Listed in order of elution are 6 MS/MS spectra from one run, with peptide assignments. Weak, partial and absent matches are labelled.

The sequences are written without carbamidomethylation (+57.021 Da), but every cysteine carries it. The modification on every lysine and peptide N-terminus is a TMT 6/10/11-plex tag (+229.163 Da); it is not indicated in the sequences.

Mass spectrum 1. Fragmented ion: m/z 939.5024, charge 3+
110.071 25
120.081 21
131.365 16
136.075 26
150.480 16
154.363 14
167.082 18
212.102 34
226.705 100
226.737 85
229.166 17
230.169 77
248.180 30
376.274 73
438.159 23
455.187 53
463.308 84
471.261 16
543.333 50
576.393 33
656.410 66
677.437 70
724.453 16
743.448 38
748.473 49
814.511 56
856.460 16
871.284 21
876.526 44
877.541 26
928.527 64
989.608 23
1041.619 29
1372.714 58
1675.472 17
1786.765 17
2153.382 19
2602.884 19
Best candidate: EAILSANLSEDPNQDIQATLSK selected as M+1 [high, 90%]; or EAILSANLSEDPN[+0.9840]QDIQATLSK [very low, 5%]
A deamidated peptide is hard to tell from a heavier isotope of the unmodified one.
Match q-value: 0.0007; Stretches of unproven order: E1-I3, A6-N7, S9-D11, P12-D15
Peak annotations for the first candidate: int. PN at 212.102; cleaved tag at 230.169; y1 at 376.274; int. DPNQ at 455.187; y2 at 463.308; b3 at 543.333; y3 at 576.393; b4 at 656.410; y4 at 677.437; b5 at 743.448; y5 at 748.473; y6 at 876.526; y6 M+1 at 877.541; b7 at 928.527; y7 at 989.608; b8 at 1041.619; b11 at 1372.714

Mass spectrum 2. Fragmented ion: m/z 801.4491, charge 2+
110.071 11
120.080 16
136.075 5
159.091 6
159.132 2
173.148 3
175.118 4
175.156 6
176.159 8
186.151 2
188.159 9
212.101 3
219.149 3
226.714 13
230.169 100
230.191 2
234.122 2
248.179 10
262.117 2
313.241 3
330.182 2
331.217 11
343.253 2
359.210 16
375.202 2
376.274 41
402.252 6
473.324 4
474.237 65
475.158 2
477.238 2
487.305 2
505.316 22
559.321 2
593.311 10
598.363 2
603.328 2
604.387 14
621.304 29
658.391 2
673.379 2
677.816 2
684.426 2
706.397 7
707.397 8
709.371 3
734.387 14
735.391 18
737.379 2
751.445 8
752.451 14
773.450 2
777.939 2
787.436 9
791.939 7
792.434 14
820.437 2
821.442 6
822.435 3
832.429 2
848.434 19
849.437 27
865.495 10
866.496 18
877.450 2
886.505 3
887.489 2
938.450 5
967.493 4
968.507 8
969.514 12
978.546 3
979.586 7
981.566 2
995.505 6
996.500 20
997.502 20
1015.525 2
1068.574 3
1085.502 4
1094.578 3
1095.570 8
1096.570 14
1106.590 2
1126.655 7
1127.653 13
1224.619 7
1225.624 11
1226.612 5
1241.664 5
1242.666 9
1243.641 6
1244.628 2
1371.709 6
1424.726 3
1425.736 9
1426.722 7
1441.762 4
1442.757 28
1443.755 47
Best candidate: EDFINFVEK selected as M+3 [high, 90%]; or EDFIN[+0.9840]FVEK selected as M+2 [very low, 5%]
A deamidated peptide is hard to tell from a heavier isotope of the unmodified one.
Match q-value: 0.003; Stretches of unproven order: none
Peak annotations for the first candidate: F immonium at 120.080; cleaved tag at 230.169; a1 at 331.217; b1 at 359.210; int. FIN at 375.202; y1 at 376.274; b2 at 474.237; y2-H2O at 487.305; y2 at 505.316; a3 at 593.311; y3 at 604.387; b3 at 621.304; a4 at 706.397; a4 M+1 at 707.397; b4 at 734.387; b4 M+1 at 735.391; y4 at 751.445; y4 M+1 at 752.451; a5 at 820.437; a5 M+1 at 821.442; a5 M+2 at 822.435; b5 at 848.434; b5 M+1 at 849.437; y5 at 865.495; y5 M+1 at 866.496; a6 at 967.493; a6 M+1 at 968.507; a6 M+2 at 969.514; b6 at 995.505; b6 M+1 at 996.500; b6 M+2 at 997.502; b7 at 1094.578; b7 M+1 at 1095.570; b7 M+2 at 1096.570

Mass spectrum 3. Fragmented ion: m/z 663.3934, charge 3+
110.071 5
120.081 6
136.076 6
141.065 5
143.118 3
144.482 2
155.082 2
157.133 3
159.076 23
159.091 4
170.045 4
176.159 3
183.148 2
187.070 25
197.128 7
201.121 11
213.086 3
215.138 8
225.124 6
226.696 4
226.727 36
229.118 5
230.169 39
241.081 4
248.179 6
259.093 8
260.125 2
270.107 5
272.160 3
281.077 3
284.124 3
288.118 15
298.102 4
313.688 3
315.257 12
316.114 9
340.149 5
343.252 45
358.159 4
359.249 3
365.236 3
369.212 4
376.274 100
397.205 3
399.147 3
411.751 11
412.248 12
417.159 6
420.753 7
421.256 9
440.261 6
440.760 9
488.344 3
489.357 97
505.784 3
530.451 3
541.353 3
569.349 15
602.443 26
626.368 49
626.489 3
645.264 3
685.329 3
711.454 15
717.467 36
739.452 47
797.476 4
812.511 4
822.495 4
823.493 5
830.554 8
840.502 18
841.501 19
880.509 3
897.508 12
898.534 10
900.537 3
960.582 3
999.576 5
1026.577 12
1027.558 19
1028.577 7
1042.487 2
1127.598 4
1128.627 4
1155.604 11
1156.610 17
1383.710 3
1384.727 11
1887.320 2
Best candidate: LPEGITGEELDIIK selected as M+3 [very high, 99%]
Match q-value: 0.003; Stretches of unproven order: P2-E3
Peak annotations: int. TG-H2O at 141.065; int. TG at 159.076; int. EG at 187.070; int. IT-H2O at 197.128; int. LD-CO at 201.121; int. IT at 215.138; int. LD at 229.118; cleaved tag at 230.169; int. EE-H2O at 241.081; int. EE at 259.093; int. TGE-H2O at 270.107; int. GIT at 272.160; int. PEG at 284.124; int. TGE at 288.118; int. GEE-H2O at 298.102; a1 at 315.257; int. GEE at 316.114; int. ELD-H2O at 340.149; b1 at 343.252; int. ELD at 358.159; y1 at 376.274; int. PEGI at 397.205; int. TGEE at 417.159; y2 at 489.357; a3 at 541.353; b3 at 569.349; y3 at 602.443; b4 at 626.368; a5 at 711.454; y4 at 717.467; b5 at 739.452; a6 at 812.511; b6-H2O at 822.495; b6-H2O M+1 at 823.493; y5 at 830.554; b6 at 840.502; b6 M+1 at 841.501; b7 at 897.508; b8 at 1026.577; a9 at 1127.598; y8-NH3 at 1128.627; b9 at 1155.604; b9 M+1 at 1156.610; b11 at 1383.710; b11 M+1 at 1384.727

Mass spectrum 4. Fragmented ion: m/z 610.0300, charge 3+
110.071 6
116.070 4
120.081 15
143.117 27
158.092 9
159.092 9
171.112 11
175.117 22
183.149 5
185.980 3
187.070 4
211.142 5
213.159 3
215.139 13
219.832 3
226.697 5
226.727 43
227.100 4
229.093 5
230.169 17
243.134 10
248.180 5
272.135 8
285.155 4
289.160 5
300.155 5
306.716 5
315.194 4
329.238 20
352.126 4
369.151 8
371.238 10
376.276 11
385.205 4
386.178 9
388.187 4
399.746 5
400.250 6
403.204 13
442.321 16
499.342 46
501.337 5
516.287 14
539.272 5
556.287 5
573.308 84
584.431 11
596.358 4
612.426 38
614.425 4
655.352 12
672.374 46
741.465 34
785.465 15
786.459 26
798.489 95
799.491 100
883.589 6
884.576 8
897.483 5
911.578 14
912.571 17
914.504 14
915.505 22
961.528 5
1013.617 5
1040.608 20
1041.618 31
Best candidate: VLGIEGIELVGINNR selected as M+3 [very high, 99%]
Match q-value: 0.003; Stretches of unproven order: none
Peak annotations: int. LG-CO at 143.117; y1-NH3 at 158.092; int. LG at 171.112; y1 at 175.117; int. EG at 187.070; int. LV at 213.159; int. IE-CO at 215.139; int. NN at 229.093; cleaved tag at 230.169; int. IE at 243.134; y2-NH3 at 272.135; int. GIN at 285.155; y2 at 289.160; int. GIE at 300.155; b1 at 329.238; y3-NH3 at 386.178; y3 at 403.204; b2 at 442.321; b3 at 499.342; y4 at 516.287; y5-NH3 at 556.287; y5 at 573.308; a4 at 584.431; b4 at 612.426; y6-NH3 at 655.352; y6 at 672.374; b5 at 741.465; y7 at 785.465; y7 M+1 at 786.459; b6 at 798.489; b6 M+1 at 799.491; a7 at 883.589; y8-NH3 at 897.483; b7 at 911.578; b7 M+1 at 912.571; y8 at 914.504; y8 M+1 at 915.505; b8 at 1040.608; b8 M+1 at 1041.618

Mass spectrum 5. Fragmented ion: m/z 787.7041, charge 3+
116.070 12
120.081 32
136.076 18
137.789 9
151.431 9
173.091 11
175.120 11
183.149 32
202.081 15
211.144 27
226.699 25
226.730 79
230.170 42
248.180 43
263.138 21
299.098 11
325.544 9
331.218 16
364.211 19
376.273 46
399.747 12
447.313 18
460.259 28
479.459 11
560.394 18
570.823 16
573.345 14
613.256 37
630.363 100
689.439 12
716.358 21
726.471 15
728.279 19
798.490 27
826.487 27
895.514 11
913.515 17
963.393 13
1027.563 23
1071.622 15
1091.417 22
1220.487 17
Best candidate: TELGPVSNLEESFDMFCR selected as M+1 [very high, 99%]
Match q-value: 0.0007; Stretches of unproven order: P5-V6, E11-F13, M15-C17
Peak annotations: F immonium at 120.081; y1 at 175.120; cleaved tag at 230.170; b1 at 331.218; b2 at 460.259; b3 at 573.345; y4 at 613.256; b4 at 630.363; y5 at 728.279; a6 at 798.490; b6 at 826.487; b7-H2O at 895.514; b7 at 913.515; b8 at 1027.563; y8 at 1091.417; y9 at 1220.487

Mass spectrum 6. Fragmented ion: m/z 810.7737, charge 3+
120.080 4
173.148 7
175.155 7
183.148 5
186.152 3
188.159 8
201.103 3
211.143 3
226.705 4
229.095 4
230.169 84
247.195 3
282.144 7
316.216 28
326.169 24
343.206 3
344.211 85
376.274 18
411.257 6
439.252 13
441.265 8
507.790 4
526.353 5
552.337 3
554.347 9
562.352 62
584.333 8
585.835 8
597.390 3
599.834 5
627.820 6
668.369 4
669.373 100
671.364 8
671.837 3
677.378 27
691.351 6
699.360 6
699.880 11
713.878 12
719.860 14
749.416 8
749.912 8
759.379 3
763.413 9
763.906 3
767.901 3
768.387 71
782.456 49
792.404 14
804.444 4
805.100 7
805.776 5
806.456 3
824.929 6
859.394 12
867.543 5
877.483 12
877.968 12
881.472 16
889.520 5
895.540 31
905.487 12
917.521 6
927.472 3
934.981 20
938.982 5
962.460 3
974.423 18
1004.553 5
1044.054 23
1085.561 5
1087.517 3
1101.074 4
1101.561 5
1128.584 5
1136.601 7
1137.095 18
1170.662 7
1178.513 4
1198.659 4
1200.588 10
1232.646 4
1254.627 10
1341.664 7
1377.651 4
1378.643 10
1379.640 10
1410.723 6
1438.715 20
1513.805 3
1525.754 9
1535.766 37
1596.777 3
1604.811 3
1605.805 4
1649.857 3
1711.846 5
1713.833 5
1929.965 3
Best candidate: no peptide assigned

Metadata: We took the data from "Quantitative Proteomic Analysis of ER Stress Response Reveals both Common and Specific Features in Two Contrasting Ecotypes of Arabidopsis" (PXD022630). The origin of the sample is Arabidopsis thaliana. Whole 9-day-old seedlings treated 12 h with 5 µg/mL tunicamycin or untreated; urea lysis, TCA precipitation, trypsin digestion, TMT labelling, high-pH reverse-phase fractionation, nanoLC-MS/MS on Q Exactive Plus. Conditions of this sample: material: whole seedlings. Peptides were produced with trypsin as the protease. The experiment used HCD for fragmentation.